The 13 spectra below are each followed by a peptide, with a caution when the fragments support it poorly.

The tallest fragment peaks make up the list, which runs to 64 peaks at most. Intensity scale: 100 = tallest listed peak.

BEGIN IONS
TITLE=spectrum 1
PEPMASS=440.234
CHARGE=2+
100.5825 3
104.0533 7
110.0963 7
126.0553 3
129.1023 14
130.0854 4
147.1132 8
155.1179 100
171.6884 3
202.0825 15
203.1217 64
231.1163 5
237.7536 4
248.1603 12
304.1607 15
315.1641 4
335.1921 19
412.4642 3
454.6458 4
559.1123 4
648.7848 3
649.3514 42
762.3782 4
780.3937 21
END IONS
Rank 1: VMSNISTK (confidence 99%)
Peaks accounted for: 147.11 is y1+, 248.16 is y2+, 335.19 is y3+, 649.35 is y6+, 780.39 is y7+, 231.12 is b2+, 129.10 is y1-H2O+, 130.09 is y1-NH3+, 762.38 is y7-H2O+, 203.12 is a2+, 202.08 is int SN, 315.16 is int SNI, 104.05 is M immonium

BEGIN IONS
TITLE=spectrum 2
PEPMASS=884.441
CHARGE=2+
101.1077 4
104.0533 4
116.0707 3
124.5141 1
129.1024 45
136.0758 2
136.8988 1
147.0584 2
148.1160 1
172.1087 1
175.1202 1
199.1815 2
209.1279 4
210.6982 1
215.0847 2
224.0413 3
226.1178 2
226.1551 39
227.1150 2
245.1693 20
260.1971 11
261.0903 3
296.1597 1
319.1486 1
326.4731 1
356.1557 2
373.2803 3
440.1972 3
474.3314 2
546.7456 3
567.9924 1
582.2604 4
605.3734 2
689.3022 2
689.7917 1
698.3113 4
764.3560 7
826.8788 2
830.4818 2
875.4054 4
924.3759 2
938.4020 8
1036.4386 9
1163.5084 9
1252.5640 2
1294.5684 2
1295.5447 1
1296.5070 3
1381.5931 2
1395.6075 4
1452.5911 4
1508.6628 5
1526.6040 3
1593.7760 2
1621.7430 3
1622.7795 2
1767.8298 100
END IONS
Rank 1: SREVYEC[+71.0371]PGAMTLIK (confidence 90%)
Peaks accounted for: 260.20 is y2+, 373.28 is y3+, 474.33 is y4+, 605.37 is y5+, 830.48 is y8+, 764.36 is b6+, 938.40 is b7+, 546.75 is b9++, 1163.51 is b10+, 582.26 is b10++, 1294.57 is b11+, 1395.61 is b12+, 698.31 is b12++, 1508.66 is b13+, 1621.74 is b14+, 129.10 is y1-H2O+, 227.12 is b2-NH3+, 356.16 is b3-NH3+, 689.30 is b12-H2O++, 689.79 is b12-NH3++, 1593.78 is a14+, 226.12 is int PGA, 101.11 is K immonium, 104.05 is M immonium, 136.08 is Y immonium

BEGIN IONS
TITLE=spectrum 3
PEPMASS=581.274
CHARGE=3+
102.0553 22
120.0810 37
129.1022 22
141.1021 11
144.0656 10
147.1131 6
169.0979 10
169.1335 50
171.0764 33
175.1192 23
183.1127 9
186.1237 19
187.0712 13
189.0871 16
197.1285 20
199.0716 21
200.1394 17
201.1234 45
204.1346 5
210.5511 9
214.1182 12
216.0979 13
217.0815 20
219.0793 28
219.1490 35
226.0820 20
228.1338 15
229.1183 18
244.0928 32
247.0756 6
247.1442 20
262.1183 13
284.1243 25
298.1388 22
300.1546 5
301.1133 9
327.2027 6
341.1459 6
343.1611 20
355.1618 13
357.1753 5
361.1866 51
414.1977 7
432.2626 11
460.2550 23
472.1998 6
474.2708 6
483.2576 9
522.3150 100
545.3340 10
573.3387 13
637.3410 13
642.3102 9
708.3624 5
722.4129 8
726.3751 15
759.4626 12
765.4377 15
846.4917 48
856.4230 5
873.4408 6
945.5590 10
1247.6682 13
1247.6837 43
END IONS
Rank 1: DMQDELLDLHDNVGK (confidence 60%); else another sequence or form (confidence 40%)
Peaks accounted for: 147.11 is y1+, 204.13 is y2+, 247.08 is b2+, 129.10 is y1-H2O+, 186.12 is y2-H2O+, 219.08 is a2+, 102.06 is E immonium

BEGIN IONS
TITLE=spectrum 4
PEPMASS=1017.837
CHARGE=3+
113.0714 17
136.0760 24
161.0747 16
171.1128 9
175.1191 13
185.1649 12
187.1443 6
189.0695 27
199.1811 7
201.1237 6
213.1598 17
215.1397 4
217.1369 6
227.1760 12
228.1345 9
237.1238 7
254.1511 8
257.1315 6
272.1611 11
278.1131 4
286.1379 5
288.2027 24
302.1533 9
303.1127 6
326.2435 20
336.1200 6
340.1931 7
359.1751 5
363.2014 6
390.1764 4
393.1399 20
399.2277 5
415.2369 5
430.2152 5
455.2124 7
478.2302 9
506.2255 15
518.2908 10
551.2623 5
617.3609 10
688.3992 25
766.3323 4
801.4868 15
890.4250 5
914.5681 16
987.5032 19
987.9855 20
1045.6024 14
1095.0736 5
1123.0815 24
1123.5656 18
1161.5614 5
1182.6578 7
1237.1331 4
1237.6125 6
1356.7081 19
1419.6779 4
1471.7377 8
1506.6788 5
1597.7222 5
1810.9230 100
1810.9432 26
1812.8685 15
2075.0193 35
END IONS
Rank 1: GMIGGYDLGLTYPELDC[+71.0371]HMLIAVTELR (confidence 90%)
Peaks accounted for: 175.12 is y1+, 288.20 is y2+, 518.29 is y4+, 617.36 is y5+, 688.40 is y6+, 801.49 is y7+, 914.57 is y8+, 1045.60 is y9+, 1182.66 is y10+, 1356.71 is y11+, 1471.74 is y12+, 1810.92 is y15+, 987.50 is y16++, 2075.02 is y17+, 1123.08 is y19++, 1237.13 is y21++, 189.07 is b2+, 302.15 is b3+, 359.18 is b4+, 161.07 is a2+, 171.11 is int IG, 187.14 is int LT-CO, 199.18 is int LI-CO, 201.12 is int VT, 215.14 is int LT, 227.18 is int LI, 228.13 is int IGG, 254.15 is int GLT-H2O, 272.16 is int GLT, 278.11 is int GGY, 286.14 is int DLG, 336.12 is int GYD, 393.14 is int GGYD, 455.21 is int PELD, 136.08 is Y immonium

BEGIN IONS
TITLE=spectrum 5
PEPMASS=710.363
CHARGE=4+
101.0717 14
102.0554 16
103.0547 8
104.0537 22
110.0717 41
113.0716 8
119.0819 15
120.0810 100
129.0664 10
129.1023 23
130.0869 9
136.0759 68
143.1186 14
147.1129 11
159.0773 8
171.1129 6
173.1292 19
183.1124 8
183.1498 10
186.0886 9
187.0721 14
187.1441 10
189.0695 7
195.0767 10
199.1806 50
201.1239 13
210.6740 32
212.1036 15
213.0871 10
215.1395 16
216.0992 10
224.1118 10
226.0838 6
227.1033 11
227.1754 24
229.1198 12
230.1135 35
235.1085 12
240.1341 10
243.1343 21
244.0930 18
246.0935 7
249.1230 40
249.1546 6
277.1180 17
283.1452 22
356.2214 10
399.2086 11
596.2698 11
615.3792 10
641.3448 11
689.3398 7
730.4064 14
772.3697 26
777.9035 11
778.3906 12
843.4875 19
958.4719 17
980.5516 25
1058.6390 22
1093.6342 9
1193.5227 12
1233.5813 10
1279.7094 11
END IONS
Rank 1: TQTNPETGQTIISGMGELHLDIIVDR (confidence 90%)
Peaks accounted for: 615.38 is y5+, 730.41 is y6+, 843.49 is y7+, 980.55 is y8+, 1093.63 is y9+, 1279.71 is y11+, 777.90 is y14++, 230.11 is b2+, 212.10 is b2-H2O+, 213.09 is b2-NH3+, 101.07 is Q immonium, 102.06 is E immonium, 104.05 is M immonium, 110.07 is H immonium

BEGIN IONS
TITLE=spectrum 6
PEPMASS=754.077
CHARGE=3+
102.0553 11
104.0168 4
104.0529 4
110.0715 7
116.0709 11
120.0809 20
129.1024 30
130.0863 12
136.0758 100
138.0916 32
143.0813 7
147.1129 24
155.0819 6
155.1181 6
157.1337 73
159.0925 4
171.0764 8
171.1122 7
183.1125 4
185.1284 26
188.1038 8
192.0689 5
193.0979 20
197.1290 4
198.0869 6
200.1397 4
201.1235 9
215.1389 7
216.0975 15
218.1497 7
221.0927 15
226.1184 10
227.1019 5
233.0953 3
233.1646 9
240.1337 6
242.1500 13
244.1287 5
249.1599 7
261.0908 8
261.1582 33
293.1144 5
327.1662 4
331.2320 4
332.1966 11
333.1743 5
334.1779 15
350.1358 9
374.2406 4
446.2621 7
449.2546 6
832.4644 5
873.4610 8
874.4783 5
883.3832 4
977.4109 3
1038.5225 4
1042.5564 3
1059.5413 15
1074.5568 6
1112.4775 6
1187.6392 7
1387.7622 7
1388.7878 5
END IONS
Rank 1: unassigned

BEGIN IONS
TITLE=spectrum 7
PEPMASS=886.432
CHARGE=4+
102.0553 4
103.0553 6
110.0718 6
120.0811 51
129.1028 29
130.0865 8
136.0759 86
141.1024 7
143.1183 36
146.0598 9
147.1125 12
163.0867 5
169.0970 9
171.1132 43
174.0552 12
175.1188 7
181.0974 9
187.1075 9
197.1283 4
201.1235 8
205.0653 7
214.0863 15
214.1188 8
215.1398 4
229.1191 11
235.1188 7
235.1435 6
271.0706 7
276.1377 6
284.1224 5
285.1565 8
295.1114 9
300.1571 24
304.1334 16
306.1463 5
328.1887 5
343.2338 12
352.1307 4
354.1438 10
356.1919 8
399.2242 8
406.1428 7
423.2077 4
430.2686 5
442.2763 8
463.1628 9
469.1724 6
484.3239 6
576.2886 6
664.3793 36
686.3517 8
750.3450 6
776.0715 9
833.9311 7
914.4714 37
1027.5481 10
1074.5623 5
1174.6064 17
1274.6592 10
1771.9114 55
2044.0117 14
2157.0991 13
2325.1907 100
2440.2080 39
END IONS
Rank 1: none found

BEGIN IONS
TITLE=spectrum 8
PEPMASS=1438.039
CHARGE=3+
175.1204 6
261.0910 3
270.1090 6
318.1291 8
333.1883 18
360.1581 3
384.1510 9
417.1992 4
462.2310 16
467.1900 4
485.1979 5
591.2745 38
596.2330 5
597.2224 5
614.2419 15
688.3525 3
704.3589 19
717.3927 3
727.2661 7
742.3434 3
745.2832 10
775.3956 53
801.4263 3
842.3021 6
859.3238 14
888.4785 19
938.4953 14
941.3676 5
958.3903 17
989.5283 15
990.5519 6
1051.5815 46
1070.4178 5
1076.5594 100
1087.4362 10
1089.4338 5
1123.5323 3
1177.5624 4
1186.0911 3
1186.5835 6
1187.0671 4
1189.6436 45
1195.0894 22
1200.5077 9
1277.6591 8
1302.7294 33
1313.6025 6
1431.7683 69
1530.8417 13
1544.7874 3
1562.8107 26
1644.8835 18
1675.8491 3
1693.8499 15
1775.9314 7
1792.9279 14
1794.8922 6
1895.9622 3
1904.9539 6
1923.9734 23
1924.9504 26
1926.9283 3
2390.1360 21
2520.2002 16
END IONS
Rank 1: TTDVTGIIHLPEGVEMVMPGDNTEMNVELISTIAIEEGTR (confidence 99%)
Peaks accounted for: 175.12 is y1+, 333.19 is y3+, 462.23 is y4+, 591.27 is y5+, 704.36 is y6+, 775.40 is y7+, 888.48 is y8+, 989.53 is y9+, 1076.56 is y10+, 1189.64 is y11+, 1302.73 is y12+, 1431.77 is y13+, 1530.84 is y14+, 1644.88 is y15+, 1775.93 is y16+, 1904.95 is y17+, 1195.09 is y22++, 2520.20 is y23+, 318.13 is b3+, 417.20 is b4+, 688.35 is b7+, 938.50 is b9+, 1051.58 is b10+, 717.39 is b14++, 1562.81 is b15+, 1693.85 is b16+, 1792.93 is b17+, 1923.97 is b18+, 1544.79 is b15-H2O+, 1675.85 is b16-H2O+, 2390.14 is b23-H2O+, 1895.96 is a18+, 261.09 is int EM, 270.11 is int PGD, 360.16 is int VEM, 384.15 is int PGDN, 485.20 is int PGDNT, 614.24 is int PGDNTE

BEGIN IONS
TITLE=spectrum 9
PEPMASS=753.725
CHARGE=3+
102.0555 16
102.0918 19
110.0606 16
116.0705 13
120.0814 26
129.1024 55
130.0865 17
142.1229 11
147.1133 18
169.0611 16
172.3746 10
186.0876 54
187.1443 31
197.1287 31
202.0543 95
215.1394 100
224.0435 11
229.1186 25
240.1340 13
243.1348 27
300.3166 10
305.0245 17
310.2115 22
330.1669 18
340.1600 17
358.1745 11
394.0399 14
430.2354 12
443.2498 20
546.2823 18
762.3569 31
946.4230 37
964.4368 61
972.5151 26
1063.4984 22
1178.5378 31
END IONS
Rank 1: EVTIDSTLIREIM(+15.99)STYLMK (confidence 65%); else EVTIDSTLIREIMSTYLM(+15.99)K (confidence 10%); else another sequence or form (confidence 25%)
Peaks accounted for for the first candidate: 147.11 is y1+, 229.12 is b2+, 330.17 is b3+, 443.25 is b4+, 972.52 is b9+, 129.10 is y1-H2O+, 130.09 is y1-NH3+, 102.06 is a1+

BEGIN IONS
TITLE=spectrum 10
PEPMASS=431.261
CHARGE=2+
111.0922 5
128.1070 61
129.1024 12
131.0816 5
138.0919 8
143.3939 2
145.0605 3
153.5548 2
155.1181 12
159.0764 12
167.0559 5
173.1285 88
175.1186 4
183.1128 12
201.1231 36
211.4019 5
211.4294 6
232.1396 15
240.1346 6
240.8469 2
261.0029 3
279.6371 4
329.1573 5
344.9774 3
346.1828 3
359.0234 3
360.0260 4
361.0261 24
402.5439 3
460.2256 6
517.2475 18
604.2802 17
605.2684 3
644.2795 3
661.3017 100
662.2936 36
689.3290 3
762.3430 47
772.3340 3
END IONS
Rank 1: unassigned

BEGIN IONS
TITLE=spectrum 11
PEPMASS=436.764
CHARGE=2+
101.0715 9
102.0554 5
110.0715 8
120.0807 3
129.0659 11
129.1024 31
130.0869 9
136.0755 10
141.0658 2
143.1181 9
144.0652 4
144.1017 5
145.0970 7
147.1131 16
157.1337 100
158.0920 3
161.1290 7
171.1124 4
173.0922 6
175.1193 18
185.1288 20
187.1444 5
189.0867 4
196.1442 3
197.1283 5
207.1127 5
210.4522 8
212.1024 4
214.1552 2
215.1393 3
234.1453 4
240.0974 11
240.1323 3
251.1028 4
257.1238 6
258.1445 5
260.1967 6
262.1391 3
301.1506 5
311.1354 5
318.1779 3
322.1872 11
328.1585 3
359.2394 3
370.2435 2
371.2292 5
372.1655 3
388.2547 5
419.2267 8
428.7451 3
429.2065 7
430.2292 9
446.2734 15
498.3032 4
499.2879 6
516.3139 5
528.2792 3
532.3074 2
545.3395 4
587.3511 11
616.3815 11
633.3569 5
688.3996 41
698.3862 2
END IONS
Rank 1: KELNQIK (confidence 35%); else another sequence or form (confidence 65%)
Peaks accounted for: 147.11 is y1+, 260.20 is y2+, 388.25 is y3+, 258.14 is b2+, 371.23 is b3+, 129.10 is y1-H2O+, 130.09 is y1-NH3+, 370.24 is y3-H2O+, 240.13 is b2-H2O+, 101.07 is Q immonium, 102.06 is E immonium

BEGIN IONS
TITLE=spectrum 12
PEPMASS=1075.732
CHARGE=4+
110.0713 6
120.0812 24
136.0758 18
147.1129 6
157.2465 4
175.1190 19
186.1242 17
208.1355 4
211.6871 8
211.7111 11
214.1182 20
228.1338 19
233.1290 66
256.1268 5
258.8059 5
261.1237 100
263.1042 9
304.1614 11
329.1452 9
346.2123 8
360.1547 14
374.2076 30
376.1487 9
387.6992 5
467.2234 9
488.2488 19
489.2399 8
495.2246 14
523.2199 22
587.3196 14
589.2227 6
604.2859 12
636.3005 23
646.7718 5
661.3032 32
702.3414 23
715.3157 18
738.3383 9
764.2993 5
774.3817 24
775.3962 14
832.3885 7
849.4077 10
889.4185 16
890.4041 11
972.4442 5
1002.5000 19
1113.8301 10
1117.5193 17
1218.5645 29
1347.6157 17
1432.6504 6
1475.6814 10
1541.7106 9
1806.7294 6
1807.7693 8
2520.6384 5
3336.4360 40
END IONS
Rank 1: FDPYINVDPGTMSPYQHGEVFVTDDGAETDLDLGHYER (confidence 90%)
Peaks accounted for: 175.12 is y1+, 304.16 is y2+, 467.22 is y3+, 604.29 is y4+, 661.30 is y5+, 774.38 is y6+, 387.70 is y6++, 258.81 is y6+++, 889.42 is y7+, 1002.50 is y8+, 1117.52 is y9+, 1218.56 is y10+, 1347.62 is y11+, 1475.68 is y13+, 738.34 is y13++, 3336.44 is y30+, 263.10 is b2+, 360.15 is b3+, 523.22 is b4+, 636.30 is b5+, 849.41 is b7+, 832.39 is b7-NH3+, 1807.77 is b16-H2O+, 1432.65 is b26-H2O++, 495.22 is a4+, 186.12 is int NV-CO, 214.12 is int NV, 228.13 is int IN, 233.13 is int PY-CO, 256.13 is int PGT, 261.12 is int PY, 329.15 is int NVD, 346.21 is int VFV, 374.21 is int PYI, 376.15 is int DPY, 488.25 is int PYIN, 587.32 is int PYINV, 702.34 is int PYINVD, 110.07 is H immonium, 120.08 is F immonium, 136.08 is Y immonium

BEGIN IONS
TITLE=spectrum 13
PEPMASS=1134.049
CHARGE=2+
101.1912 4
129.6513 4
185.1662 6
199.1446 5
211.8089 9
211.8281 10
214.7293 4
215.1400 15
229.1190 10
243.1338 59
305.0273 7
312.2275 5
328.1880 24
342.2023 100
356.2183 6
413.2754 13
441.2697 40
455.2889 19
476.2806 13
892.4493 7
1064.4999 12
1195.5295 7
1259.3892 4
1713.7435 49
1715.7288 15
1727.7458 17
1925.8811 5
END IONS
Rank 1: no reliable match

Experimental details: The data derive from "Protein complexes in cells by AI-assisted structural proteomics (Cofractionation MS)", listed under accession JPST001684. Sample from Bacillus subtilis subsp. subtilis str. 168. The protein sample was treated with trypsin for digestion. Mass spectrometer used: Q Exactive.